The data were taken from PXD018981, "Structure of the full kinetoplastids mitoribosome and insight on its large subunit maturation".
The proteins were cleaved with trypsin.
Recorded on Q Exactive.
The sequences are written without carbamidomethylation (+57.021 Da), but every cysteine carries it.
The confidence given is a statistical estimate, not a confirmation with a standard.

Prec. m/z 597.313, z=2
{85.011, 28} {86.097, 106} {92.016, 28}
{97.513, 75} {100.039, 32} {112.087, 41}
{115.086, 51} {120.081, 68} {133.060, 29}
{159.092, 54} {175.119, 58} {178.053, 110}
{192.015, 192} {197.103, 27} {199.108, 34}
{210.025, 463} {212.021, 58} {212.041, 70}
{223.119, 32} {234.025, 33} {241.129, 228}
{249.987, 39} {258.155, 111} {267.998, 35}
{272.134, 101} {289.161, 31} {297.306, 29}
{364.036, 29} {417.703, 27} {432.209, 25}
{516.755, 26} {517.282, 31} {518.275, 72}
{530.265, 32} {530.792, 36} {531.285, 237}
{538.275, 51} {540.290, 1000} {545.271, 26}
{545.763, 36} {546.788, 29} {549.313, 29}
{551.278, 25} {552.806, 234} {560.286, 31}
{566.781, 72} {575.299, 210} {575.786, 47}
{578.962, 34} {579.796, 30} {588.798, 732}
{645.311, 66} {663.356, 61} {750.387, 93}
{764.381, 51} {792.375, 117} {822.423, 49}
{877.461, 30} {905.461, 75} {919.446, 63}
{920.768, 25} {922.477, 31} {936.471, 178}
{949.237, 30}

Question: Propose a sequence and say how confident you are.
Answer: TRWSNFLRN (very strong, 99%)

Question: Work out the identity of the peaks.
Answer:
| m/z | ion |
|---|---|
| 86.097 | L/I immonium |
| 112.087 | R-NH3 immonium |
| 120.081 | F immonium |
| 133.060 | y1 |
| 159.092 | W immonium |
| 241.129 | b2-NH3 |
| 258.155 | b2 |
| 272.134 | y2-NH3 |
| 289.161 | y2 |
| 531.285 | b8^2 |
| 538.275 | y8-NH3^2 |
| 546.788 | y8^2 |
| 549.313 | y4 |
| 588.798 | p-NH3^2 |
| 645.311 | b5 |
| 663.356 | y5 |
| 750.387 | y6 |
| 764.381 | a6 |
| 792.375 | b6 |
| 877.461 | a7 |
| 905.461 | b7 |
| 919.446 | y7-NH3 |
| 936.471 | y7 |